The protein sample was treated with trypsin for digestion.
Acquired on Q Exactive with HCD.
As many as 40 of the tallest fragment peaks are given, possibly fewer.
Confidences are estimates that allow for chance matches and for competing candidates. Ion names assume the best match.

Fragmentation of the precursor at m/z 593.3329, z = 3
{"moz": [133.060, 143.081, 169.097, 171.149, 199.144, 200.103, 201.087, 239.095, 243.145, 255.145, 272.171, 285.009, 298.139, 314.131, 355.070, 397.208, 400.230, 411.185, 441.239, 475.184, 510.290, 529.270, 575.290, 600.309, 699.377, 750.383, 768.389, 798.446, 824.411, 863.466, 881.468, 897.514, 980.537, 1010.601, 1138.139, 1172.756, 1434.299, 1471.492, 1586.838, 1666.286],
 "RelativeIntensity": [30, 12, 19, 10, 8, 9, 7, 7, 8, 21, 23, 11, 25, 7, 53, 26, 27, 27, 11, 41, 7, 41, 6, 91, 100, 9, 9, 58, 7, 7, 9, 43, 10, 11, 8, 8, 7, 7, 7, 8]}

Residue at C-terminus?
Arginine, i.e. R.

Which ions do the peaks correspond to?
y2 = 272.171, y3 = 400.230, y4 = 529.270, y5 = 600.309, y6 = 699.377, y7 = 798.446, y8 = 897.514, y9 = 1010.601, b2 = 143.081, b3 = 200.103, b9 = 768.389, b10 = 881.468, b11 = 980.537, y2-NH3 = 255.145, b9-H2O = 750.383, b10-H2O = 863.466, b17-NH3 = 1586.838, int(PA) = 169.097, int(VV-CO) = 171.149, int(VV) = 199.144, int(AE) = 201.087, int(PAE) = 298.139, int(PAEV) = 397.208, int(PAEVL) = 510.290

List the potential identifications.
AAGATPAEVLVVVAEQPR (confidence 0.99)